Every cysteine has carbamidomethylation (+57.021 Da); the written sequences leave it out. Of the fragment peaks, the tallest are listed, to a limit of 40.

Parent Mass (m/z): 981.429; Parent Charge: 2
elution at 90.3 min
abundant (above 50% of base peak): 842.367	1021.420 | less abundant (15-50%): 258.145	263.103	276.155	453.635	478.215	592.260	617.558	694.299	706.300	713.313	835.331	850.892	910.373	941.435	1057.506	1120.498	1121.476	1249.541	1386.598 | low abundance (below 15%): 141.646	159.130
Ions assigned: {"y2 +EK": 276.155, "y4 +SD": 478.215, "y5 +N": 592.260, "y6 +N": 706.300, "y8 +WE": 1021.420, "y9 +V": 1120.498, "y10 +E": 1249.541, "y11 +H": 1386.598, "b2 +FD": 263.103, "b7": 842.367, "b8 +V": 941.435, "y2-H2O": 258.145}
Ranking:
- FDIAEHEVWENNSDEK (very high)
Modifications: none; Formula: C85H120N22O32; Theoretical neutral mass: 1960.8439 Da; Explained intensity: 65%; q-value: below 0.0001; Protein match: Uncharacterized protein (Bd2423, Q6MKH0); Location: 163-178; Measured neutral mass: 1960.843 Da; Order not shown by the fragments: F1-D2, I3-E5, W9-E10, S13-D14, E15-K16

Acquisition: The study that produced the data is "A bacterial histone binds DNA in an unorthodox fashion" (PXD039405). Cleavage enzyme: trypsin. The technique used to fragment the peptides was HCD.